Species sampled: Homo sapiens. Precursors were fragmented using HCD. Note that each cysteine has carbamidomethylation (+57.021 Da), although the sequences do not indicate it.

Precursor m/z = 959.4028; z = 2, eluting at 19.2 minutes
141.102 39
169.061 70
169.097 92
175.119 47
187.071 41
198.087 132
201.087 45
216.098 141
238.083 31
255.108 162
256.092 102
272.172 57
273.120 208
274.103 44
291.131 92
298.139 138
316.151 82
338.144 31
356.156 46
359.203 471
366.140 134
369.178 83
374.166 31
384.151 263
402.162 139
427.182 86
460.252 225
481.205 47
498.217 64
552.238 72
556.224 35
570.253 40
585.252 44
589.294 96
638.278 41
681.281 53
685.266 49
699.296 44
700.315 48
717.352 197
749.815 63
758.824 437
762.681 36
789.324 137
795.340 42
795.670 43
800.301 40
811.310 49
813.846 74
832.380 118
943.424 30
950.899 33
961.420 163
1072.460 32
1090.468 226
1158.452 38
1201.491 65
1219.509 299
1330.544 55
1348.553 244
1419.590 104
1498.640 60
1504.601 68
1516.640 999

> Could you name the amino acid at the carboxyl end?
Arginine [R].

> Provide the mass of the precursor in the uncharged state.
(m/z − 1.00728) × 2 = 1916.791 Da.

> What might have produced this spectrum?
EGSQPAEEEEDQETPSR, probability 99%

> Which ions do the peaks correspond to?
141.102,internal PA-CO
169.061,b(2)-H2O
169.097,internal PA
175.119,y(1)
187.071,b(2)
198.087,internal SQ-H2O
201.087,internal AE
216.098,internal SQ
255.108,internal GSQ-H2O
256.092,b(3)-H2O
273.120,internal GSQ
274.103,b(3)
298.139,internal PAE
359.203,y(3)
374.166,a(4)
384.151,b(4)-H2O
402.162,b(4)
427.182,internal PAEE
460.252,y(4)
481.205,b(5)-H2O
552.238,b(6)-H2O
556.224,internal PAEEE
570.253,b(6)
589.294,y(5)
681.281,b(7)-H2O
685.266,internal PAEEEE
699.296,b(7)
717.352,y(6)
749.815,y(13)-H2O^2
758.824,y(13)^2
811.310,b(8)-NH3
813.846,y(14)-H2O^2
832.380,y(7)
961.420,y(8)
1072.460,y(9)-H2O
1090.468,y(9)
1201.491,y(10)-H2O
1219.509,y(10)
1330.544,y(11)-H2O
1348.553,y(11)
1419.590,y(12)
1498.640,y(13)-H2O
1516.640,y(13)

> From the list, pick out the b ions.
b2, b3, b4, b6 and b7.

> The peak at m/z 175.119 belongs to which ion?
m/z 175.119 represents y(1), namely the last residue (R), charge 1+.